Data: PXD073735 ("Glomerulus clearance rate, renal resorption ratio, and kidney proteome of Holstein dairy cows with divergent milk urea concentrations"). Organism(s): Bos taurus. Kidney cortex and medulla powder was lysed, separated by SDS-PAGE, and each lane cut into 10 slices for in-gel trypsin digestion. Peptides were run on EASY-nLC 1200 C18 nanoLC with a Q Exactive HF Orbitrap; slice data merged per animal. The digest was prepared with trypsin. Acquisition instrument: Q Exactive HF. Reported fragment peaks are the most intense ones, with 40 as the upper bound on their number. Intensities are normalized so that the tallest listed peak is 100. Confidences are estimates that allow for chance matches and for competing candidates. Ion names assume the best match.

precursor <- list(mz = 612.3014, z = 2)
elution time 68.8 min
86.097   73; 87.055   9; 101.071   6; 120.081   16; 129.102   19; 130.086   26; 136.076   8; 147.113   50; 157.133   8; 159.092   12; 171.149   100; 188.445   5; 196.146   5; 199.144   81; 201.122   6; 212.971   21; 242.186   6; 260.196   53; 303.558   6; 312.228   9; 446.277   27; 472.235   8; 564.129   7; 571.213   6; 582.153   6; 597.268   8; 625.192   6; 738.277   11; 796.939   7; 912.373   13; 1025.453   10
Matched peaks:
  147.11 y1 +K
  260.20 y2 +L
  446.28 y3 +W
  597.27 y4 +C(+47.98)
  912.37 y7 +AED
  1025.45 y8 +L
  199.14 b2 +VV
  312.23 b3 +L
  129.10 y1-H2O
  130.09 y1-NH3
  242.19 y2-H2O
  171.15 a2
  582.15 EDC(+47.98)W internal
  86.10 immonium L/I
  159.09 immonium W
Sequence: VVLAEDC(+47.98)WLK
Estimated confidence: 90%
Also possible: none found
Mods: trioxidation on C7; Chemical formula: C54H86N12O18S; Theoretical neutral mass: 1222.5904 Da; Error: -1.7 ppm; Bonds covered: 6 of 9; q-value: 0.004; From protein: Guanidino acid hydrolase, mitochondrial (AGMAT, A0A3Q1N858); Organism: Bos taurus; Neutral mass: 1222.588 Da